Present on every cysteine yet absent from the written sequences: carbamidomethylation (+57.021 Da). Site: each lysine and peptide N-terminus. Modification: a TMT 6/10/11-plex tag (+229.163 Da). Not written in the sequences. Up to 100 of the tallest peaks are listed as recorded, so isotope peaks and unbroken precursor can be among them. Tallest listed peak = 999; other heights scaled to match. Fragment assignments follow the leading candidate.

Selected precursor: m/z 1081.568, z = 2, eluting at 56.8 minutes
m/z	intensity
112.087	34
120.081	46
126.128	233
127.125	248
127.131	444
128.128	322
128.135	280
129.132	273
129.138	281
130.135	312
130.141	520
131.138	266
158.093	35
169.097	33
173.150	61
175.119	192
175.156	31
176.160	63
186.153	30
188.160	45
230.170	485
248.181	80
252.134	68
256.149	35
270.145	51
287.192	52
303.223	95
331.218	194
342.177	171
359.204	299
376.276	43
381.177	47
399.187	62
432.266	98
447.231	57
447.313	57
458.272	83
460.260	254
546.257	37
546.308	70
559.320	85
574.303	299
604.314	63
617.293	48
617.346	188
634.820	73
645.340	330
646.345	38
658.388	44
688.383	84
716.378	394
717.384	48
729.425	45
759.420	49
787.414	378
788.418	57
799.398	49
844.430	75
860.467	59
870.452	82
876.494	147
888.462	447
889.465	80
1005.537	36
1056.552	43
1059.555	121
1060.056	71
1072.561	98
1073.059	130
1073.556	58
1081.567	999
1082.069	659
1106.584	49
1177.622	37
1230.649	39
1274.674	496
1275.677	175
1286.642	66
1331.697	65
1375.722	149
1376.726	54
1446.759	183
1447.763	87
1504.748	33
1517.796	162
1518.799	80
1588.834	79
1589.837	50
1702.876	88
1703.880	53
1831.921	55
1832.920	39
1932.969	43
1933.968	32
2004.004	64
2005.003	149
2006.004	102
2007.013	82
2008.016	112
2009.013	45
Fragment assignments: 112.087 [imm(R-NH3)], 120.081 [imm(F)], 126.128 [reporter], 127.125 [reporter], 127.131 [reporter], 128.128 [reporter], 128.135 [reporter], 129.132 [reporter], 129.138 [reporter], 130.135 [reporter], 130.141 [reporter], 131.138 [reporter], 158.093 [y1-NH3], 169.097 [int. PA], 175.119 [y1], 230.170 [intact tag], 252.134 [int. ATP-H2O], 270.145 [int. ATP], 303.223 [a1], 331.218 [b1], 342.177 [y3-NH3], 359.204 [y3], 399.187 [int. PATE], 432.266 [a2], 458.272 [y4], 460.260 [b2], 546.257 [int. PATEF], 546.308 [a3], 559.320 [y5], 574.303 [b3], 617.293 [int. PATEFA], 617.346 [a4], 645.340 [b4], 646.345 [b4 isotope], 658.388 [y6], 688.383 [a5], 716.378 [b5], 717.384 [b5 isotope], 729.425 [y7], 759.420 [a6], 787.414 [b6], 788.418 [b6 isotope], 860.467 [a7], 870.452 [b7-H2O], 876.494 [y8], 888.462 [b7], 889.465 [b7 isotope], 1005.537 [y9], 1056.552 [b9], 1072.561 [precursor-H2O^2], 1073.059 [precursor-H2O^2 isotope], 1073.556 [precursor-H2O^2 2nd isotope], 1081.567 [precursor^2], 1082.069 [precursor^2 isotope], 1106.584 [y10], 1177.622 [y11], 1274.674 [y12], 1275.677 [y12 isotope], 1286.642 [b11], 1375.722 [y13], 1376.726 [y13 isotope], 1446.759 [y14], 1447.763 [y14 isotope], 1504.748 [b13], 1517.796 [y15], 1518.799 [y15 isotope], 1588.834 [y16], 1589.837 [y16 isotope], 1702.876 [y17], 1703.880 [y17 isotope], 1831.921 [y18], 1832.920 [y18 isotope]
Peptide call: TENAAATPATEFAVTVPSR (prob. 0.99)
Theoretical neutral mass: 2161.1218 Da; Matched intensity: 87%; Cleavages seen: 17 of 18; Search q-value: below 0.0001; Neutral mass: 2161.121 Da; Order not shown by the fragments: P17-S18

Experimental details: Sampled organism(s): Synechococcus elongatus PCC 7942 = FACHB-805. Proteomic analysis of a Synechococcus elongatus PCC 7942 strain engineered for inducible sucrose secretion, to see how sucrose export changes the proteome. Samples were TMT-labelled and pooled, so the single run holds several conditions mixed together. Cleavage enzyme: trypsin. For these measurements the instrument was Q Exactive HF.